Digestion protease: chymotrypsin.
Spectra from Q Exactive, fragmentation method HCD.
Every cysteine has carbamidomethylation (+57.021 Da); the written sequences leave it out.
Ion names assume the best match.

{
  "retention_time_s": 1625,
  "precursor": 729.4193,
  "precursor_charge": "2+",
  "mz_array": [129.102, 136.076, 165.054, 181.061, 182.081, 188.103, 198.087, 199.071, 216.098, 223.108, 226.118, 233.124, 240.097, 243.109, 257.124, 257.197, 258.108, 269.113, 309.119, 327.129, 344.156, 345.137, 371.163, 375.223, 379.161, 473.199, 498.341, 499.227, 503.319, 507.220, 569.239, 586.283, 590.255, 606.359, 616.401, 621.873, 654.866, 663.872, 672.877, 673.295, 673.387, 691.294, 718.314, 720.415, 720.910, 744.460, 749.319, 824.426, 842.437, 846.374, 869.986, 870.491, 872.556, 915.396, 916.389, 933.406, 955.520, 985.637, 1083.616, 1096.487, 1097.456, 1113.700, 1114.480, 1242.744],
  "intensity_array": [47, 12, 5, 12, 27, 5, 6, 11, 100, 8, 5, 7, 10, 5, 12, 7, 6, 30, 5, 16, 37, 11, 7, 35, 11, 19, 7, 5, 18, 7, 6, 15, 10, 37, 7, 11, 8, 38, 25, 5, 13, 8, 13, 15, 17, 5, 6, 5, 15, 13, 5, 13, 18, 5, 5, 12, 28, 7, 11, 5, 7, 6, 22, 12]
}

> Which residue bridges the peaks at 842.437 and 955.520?
It works out to 113.083, which fits leucine or isoleucine (L/I) (residue mass 113.084).

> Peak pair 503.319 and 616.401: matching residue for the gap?
gap=113.082; residue=leucine or isoleucine (L/I); residue mass=113.084

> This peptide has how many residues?
Peptide length = 12 residues.

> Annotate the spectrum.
{"375.223": "y3", "503.319": "y4", "616.401": "y5", "744.460": "y6", "872.556": "y7", "985.637": "y8", "1113.700": "y9", "1242.744": "y10", "621.873": "y10(2+)", "216.098": "b2", "345.137": "b3", "473.199": "b4", "586.283": "b5", "842.437": "b7", "955.520": "b8", "1083.616": "b9", "606.359": "b10(2+)", "663.872": "b11(2+)", "198.087": "b2-H2O", "199.071": "b2-NH3", "327.129": "b3-H2O", "824.426": "b7-H2O", "654.866": "b11-H2O(2+)", "188.103": "a2", "720.415": "precursor-H2O(2+)", "720.910": "precursor-NH3(2+)", "240.097": "int(QE-H2O)", "257.197": "int(KK)", "258.108": "int(QE)", "498.341": "int(KQIK)"}

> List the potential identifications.
SQEQIKQIKKDL (confidence 99%)

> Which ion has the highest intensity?
m/z 216.098 = b2; the first 2 residues (SQ), charge 1+.

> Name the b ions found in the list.
b2, b3, b4, b5, b7, b8, b9, b10 and b11.

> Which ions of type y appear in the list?
y3, y4, y5, y6, y7, y8, y9 and y10.

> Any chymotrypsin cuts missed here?
It has none.